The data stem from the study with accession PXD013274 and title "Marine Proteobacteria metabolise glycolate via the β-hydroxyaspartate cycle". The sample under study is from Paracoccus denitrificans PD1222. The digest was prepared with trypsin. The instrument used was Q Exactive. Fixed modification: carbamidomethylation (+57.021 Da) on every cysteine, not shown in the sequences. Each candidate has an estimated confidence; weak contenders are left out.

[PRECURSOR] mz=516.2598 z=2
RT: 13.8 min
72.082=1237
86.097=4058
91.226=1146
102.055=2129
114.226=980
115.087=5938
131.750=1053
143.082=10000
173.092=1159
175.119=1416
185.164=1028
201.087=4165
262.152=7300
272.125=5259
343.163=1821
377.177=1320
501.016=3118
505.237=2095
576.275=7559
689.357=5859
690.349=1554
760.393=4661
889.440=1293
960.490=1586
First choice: AAEALAQDSR
Certainty: 99%
Mods: none; Precursor mass error: +0.7 ppm; Explained intensity: 85%; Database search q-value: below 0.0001; Species: Paracoccus denitrificans; Precursor neutral mass: 1030.505 Da
Identified fragments:
| m/z | ion |
|---|---|
| 86.097 | L/I immonium |
| 102.055 | E immonium |
| 115.087 | a2 |
| 143.082 | b2 |
| 173.092 | int AE-CO |
| 175.119 | y1 |
| 201.087 | int AE |
| 262.152 | y2 |
| 272.125 | b3 |
| 343.163 | b4 |
| 377.177 | y3 |
| 505.237 | y4 |
| 576.275 | y5 |
| 689.357 | y6 |
| 760.393 | y7 |
| 889.440 | y8 |